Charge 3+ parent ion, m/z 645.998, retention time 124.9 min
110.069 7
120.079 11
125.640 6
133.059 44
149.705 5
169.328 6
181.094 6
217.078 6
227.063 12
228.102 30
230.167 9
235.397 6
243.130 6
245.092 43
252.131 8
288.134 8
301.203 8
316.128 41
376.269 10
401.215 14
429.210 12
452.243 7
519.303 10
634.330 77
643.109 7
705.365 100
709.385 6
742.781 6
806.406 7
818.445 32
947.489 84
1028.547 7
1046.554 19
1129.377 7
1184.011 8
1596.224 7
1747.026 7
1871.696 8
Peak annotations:
120.079 imm. F
133.059 y1
217.078 SE internal
230.167 whole tag
243.130 LE internal
245.092 PM(+15.99) internal
301.203 b1
316.128 PM(+15.99)A internal
429.210 IPM(+15.99)A internal
519.303 b3
634.330 b4
705.365 b5
818.445 b6
947.489 b7
1028.547 b8-H2O
1046.554 b8
Peptide: (+229.16)-AFADALEVIPM(+15.99)ALSEN
Reliability: probable
Competing matches: none
Modified residues: a TMT 6/10/11-plex tag on the N-terminus and oxidation on M11; Theoretical neutral mass: 1934.9862 Da; Matched intensity: 73%; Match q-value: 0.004; From protein: T-complex protein 1 subunit epsilon (Cct5, P80316); Observed mass: 1934.972 Da; Cleavage: one end was not made by the enzyme; Order taken from the database: F2-A3, I9-E15

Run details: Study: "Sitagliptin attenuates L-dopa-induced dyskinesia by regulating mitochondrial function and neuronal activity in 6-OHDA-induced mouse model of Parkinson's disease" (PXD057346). Sample source (organism): Mus musculus. Sample conditions: run type: fraction series; material: striatum; mixed conditions: vehicle + L-dopa and sitagliptin + L-dopa; fraction: fraction 03. Digestion was done with trypsin. Note that the data were acquired on Orbitrap Exploris 240 with HCD fragmentation.